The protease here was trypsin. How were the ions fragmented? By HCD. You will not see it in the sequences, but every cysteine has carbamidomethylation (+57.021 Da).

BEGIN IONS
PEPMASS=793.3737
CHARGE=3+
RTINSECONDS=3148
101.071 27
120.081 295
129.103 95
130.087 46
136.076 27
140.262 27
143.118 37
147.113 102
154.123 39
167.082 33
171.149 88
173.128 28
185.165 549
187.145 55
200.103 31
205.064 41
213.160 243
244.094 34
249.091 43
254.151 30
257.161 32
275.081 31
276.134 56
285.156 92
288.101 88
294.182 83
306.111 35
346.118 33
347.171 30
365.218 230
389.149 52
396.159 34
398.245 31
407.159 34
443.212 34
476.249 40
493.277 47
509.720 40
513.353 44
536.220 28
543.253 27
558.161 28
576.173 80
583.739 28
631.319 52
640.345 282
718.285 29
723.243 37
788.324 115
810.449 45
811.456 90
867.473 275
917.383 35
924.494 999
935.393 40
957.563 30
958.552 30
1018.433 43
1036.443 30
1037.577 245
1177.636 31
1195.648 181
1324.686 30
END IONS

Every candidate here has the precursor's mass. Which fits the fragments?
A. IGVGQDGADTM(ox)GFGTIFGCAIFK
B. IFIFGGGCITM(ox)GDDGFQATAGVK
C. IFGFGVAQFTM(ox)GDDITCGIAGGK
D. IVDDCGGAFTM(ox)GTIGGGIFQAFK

It's D: IVDDCGGAFTM(ox)GTIGGGIFQAFK.

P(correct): 99%
What each peak is:
101.071,immonium Q
120.081,immonium F
129.103,y1-H2O+
130.087,y1-NH3+
147.113,y1+
185.165,a2+
200.103,int QA
205.064,int M(ox)G
213.160,b2+
249.091,int TM(ox)
275.081,int CGG
276.134,int FQ
285.156,int IGGG
288.101,int TM(ox)G-H2O
294.182,y2+
306.111,int TM(ox)G
346.118,int CGGA
347.171,int FQA
365.218,y3+
396.159,int FTM(ox)
407.159,int TM(ox)GT
443.212,b4+
476.249,y4-NH3+
493.277,y4+
640.345,y5+
788.324,b8+
810.449,y7+
867.473,y8+
917.383,b9-H2O+
924.494,y9+
935.393,b9+
1018.433,b10-H2O+
1036.443,b10+
1037.577,y10+
1177.636,y12-H2O+
1195.648,y12+